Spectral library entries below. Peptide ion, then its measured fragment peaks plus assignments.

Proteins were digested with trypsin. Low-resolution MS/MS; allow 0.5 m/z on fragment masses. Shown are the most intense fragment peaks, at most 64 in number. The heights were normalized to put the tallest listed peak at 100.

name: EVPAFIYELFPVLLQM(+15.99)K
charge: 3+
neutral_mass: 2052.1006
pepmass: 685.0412
mass: [844.6, 913.3, 422.7, 834.6, 609.2, 639.5, 845.6, 535.4, 649.6, 648.4, 496.5, 526.4, 755.7, 740.7, 657.5, 1062.8, 423.4, 981.6, 645.8, 650.5, 991.7, 638.9, 760.3, 778.4, 641.5, 914.1, 1044.7, 1209.8, 837.8, 752.1, 658.5, 849.0, 491.4, 721.4, 827.6, 699.1, 982.7, 572.4, 557.4, 640.4, 786.6, 758.6, 954.7, 379.2, 835.6, 553.3, 702.5, 761.4, 587.8, 571.5, 578.7, 833.4, 656.7, 812.8, 651.5, 634.6, 898.2, 630.5, 719.5, 606.2, 646.8, 1177.8, 417.9, 594.2]
y: [100, 89, 58, 30, 27, 22, 22, 21, 21, 21, 21, 20, 19, 19, 18, 18, 18, 17, 17, 14, 13, 12, 11, 11, 11, 11, 11, 11, 10, 10, 10, 10, 10, 10, 9, 9, 9, 9, 9, 9, 8, 8, 8, 8, 8, 8, 8, 8, 8, 7, 7, 7, 7, 7, 7, 7, 7, 7, 7, 7, 7, 7, 7, 7]
annotation: ["y7", "y15++", "y7++", null, null, "b6-H2O", "y7 M+1", "y4", null, "y5", "y8++", "b5-H2O", "y12++", null, "b6", "b9", null, null, null, null, "y8", null, "b13++", null, null, null, null, "b10", null, null, "b6 M+1", null, null, null, "y7-NH3", "y11++", null, null, null, "b6-H2O M+1", null, null, null, null, null, null, null, null, null, null, null, null, null, null, null, null, null, "y5-H2O", null, null, null, null, null, null]
Certainty: near certain

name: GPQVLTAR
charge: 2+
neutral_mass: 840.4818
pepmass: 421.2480
mass: [460.3, 559.4, 347.3, 382.3, 495.3, 354.2, 687.5, 335.3, 283.1, 392.8, 246.2, 670.4, 467.3, 478.3, 596.3, 155.0, 365.3, 344.2, 326.7, 541.4, 175.1, 226.1, 442.4, 560.3, 210.0, 381.3, 397.7, 532.4, 364.3, 337.2, 129.0, 667.5, 127.1, 578.3, 450.4, 496.8, 575.1, 336.2, 324.3, 137.1, 389.4, 230.6, 477.3, 669.5, 349.1, 384.3, 394.6, 425.4, 265.2, 183.1]
y: [100, 81, 50, 29, 24, 22, 21, 20, 14, 13, 11, 10, 9, 8, 6, 6, 5, 4, 4, 4, 3, 3, 3, 3, 2, 2, 2, 2, 2, 2, 2, 2, 2, 2, 2, 2, 2, 1, 1, 1, 1, 1, 1, 1, 1, 1, 1, 1, 1, 1]
annotation: ["y4", "y5", "y3", "b4", "b5", "a4", "y6", "y6-H2O++", "b3", "y7++", "y2", "y6-NH3", null, "b5-NH3", "b6", "b2", "b4-NH3", "y6++", null, "y5-H2O", "y1", null, "y4-H2O", "y5 M+1", null, null, null, null, null, null, null, null, null, null, null, null, null, null, null, null, null, null, null, null, null, null, null, null, null, null]
Certainty: near certain

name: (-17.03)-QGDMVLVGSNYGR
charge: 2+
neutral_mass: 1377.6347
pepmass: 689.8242
mass: [653.4, 627.3, 726.4, 514.2, 752.4, 865.6, 486.2, 596.3, 415.1, 339.1, 635.3, 657.0, 509.3, 856.7, 823.4, 636.4, 870.6, 783.4, 874.9, 869.5, 662.7, 650.5, 921.9, 649.6, 847.5, 875.9, 784.5, 698.5, 889.7, 1147.7, 850.7, 965.5, 627.9, 395.2, 663.4, 885.6, 658.2, 851.6, 511.9, 790.5, 852.4, 855.8, 802.7, 625.6, 831.5, 654.4, 964.6, 727.3, 632.8, 880.4, 640.5, 830.4, 842.3, 646.4, 846.6, 817.8, 1022.6, 751.6, 836.4, 652.5, 734.4, 503.3, 651.5, 1117.7]
y: [100, 47, 44, 35, 33, 27, 11, 8, 7, 6, 6, 6, 6, 6, 6, 5, 5, 4, 4, 4, 4, 4, 4, 4, 4, 4, 3, 3, 3, 3, 3, 3, 3, 3, 3, 3, 3, 3, 3, 2, 2, 2, 2, 2, 2, 2, 2, 2, 2, 2, 2, 2, 2, 2, 2, 2, 2, 2, 2, 2, 2, 2, 2, 2]
annotation: ["y6", "b6", "b7", "b5", "y7", "y8", "a5", "y5", "b4", null, "y6-H2O", null, "y4", null, null, null, null, "b8", null, null, null, null, null, null, "y8-H2O", null, null, null, null, "b11", null, null, null, "y3", null, null, null, null, null, null, null, null, null, null, null, "y6 M+1", "y9", "b7 M+1", null, null, null, null, null, null, null, null, null, null, null, null, "y7-H2O", null, null, null]
Certainty: near certain

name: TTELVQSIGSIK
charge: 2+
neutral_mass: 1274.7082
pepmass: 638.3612
mass: [499.9, 998.6, 786.5, 732.5, 831.6, 604.5, 607.5, 999.6, 249.2, 681.5, 787.6, 500.8, 944.7, 660.4, 791.5, 277.2, 1073.7, 404.3, 777.6, 842.1, 581.6, 715.6, 544.4, 733.5, 742.0, 810.6, 517.4, 213.1, 432.3, 445.3, 526.4, 393.9, 562.4, 568.4, 598.2, 347.3, 606.6, 976.6, 427.3, 552.7, 601.5, 612.2, 545.4, 779.7, 314.1, 975.7, 685.4, 672.4, 773.7, 845.5, 605.7, 611.3, 673.5, 609.6, 714.6, 599.1, 763.6, 769.5, 654.5, 508.3, 602.6, 844.6, 929.6, 901.7]
y: [100, 26, 21, 18, 12, 11, 9, 8, 7, 7, 5, 5, 5, 5, 5, 5, 5, 4, 4, 4, 4, 4, 4, 4, 4, 4, 3, 3, 3, 3, 3, 3, 3, 3, 3, 3, 3, 3, 3, 3, 3, 3, 3, 3, 2, 2, 2, 2, 2, 2, 2, 2, 2, 2, 2, 2, 2, 2, 2, 2, 2, 2, 2, 2]
annotation: [null, "b10-H2O", null, "y7", "y8", "y6", null, null, null, null, null, null, "y9", null, null, null, "y10", "y4", null, null, null, "y7-NH3", "b5", "y7 M+1", null, null, "y5", null, null, "b4", "b5-H2O", null, null, null, null, "y3", null, null, "b4-H2O", null, null, null, null, null, "b3-H2O", null, null, "b6", null, null, "y6 M+1", null, null, null, "y7-H2O", null, null, null, "b6-H2O", null, null, "a8", "b9", null]
Certainty: near certain